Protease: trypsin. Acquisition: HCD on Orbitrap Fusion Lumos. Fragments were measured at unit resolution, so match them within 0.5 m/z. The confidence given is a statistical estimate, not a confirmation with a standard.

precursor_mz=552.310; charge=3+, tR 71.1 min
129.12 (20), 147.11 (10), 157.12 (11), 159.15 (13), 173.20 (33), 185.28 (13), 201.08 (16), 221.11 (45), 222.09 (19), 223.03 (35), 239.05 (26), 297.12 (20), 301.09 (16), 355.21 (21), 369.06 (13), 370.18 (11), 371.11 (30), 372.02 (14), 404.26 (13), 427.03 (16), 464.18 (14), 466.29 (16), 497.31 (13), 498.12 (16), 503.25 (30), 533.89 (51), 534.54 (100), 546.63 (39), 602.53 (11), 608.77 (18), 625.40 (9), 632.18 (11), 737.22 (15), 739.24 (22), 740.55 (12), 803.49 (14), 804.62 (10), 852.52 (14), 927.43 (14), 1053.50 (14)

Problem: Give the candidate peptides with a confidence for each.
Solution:
1. [-17.0265]-QTLLHYISNVVKEK | confident

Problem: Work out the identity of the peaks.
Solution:
m/z 147.11: y1
m/z 404.26: y3
m/z 503.25: y4
m/z 602.53: y5
m/z 803.49: y7
m/z 608.77: y10^2
m/z 739.24: b6
m/z 852.52: b7
m/z 427.03: b7^2
m/z 1053.50: b9
m/z 129.12: y1-H2O
m/z 546.63: p-H2O^3

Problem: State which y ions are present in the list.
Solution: y1, y3, y4, y5, y7 and y10.

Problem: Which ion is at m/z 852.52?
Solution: The ion b7 gives the peak at m/z 852.52; it corresponds to the first 7 residues (QTLLHYI), charge 1+.

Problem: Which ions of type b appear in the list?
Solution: b6, b7 and b9.